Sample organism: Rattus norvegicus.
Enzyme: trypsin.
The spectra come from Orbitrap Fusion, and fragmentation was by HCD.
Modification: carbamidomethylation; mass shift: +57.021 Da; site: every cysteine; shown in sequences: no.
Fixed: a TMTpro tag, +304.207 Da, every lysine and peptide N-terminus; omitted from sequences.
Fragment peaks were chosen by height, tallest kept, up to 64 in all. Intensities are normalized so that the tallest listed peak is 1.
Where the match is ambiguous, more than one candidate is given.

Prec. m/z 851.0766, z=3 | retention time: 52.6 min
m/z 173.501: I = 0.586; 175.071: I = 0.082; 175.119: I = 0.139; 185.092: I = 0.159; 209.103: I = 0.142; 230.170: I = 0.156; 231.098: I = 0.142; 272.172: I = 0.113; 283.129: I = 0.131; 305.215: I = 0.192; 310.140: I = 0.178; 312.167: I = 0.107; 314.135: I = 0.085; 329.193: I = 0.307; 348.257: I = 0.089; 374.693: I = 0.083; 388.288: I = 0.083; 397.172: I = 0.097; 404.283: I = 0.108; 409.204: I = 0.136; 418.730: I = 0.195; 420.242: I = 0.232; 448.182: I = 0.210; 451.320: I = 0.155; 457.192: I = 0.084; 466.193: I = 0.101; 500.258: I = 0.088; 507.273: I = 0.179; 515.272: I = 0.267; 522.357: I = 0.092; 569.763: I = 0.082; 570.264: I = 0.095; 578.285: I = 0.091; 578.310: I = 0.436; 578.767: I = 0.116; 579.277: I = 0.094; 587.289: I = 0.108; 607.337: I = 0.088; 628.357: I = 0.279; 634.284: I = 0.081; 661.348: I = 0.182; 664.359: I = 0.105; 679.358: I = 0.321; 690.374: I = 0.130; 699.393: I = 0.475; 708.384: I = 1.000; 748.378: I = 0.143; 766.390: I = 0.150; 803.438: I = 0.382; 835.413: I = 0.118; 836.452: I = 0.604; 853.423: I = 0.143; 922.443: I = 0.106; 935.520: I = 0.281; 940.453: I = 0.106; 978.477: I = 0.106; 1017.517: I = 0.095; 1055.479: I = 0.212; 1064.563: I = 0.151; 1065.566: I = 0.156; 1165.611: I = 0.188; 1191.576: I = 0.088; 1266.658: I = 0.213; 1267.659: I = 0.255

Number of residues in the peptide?
The peptide has 21 residues.

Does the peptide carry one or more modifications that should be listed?
Negative.

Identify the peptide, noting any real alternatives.
DSATSSSDTETTEVHALWGPR
Match probability: 0.99

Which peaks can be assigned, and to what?
y1 = 175.119; y2 = 272.172; y3 = 329.193; y4 = 515.272; y5 = 628.357; y6 = 699.393; y7 = 836.452; y7(2+) = 418.730; y8 = 935.520; y9 = 1064.563; y10 = 1165.611; y11 = 1266.658; b1 = 420.242; b2 = 507.273; b3 = 578.310; b4 = 679.358; b5 = 766.390; b6 = 853.423; b7 = 940.453; b8 = 1055.479; y3-NH3 = 312.167; b4-H2O = 661.348; b5-H2O = 748.378; b6-H2O = 835.413; b7-H2O = 922.443; int SS = 175.071; int HA = 209.103; int TE = 231.098; whole tag = 305.215; y9 iso1 = 1065.566; y11 iso1 = 1267.659

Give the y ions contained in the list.
y1, y2, y3, y4, y5, y6, y7, y8, y9, y10 and y11.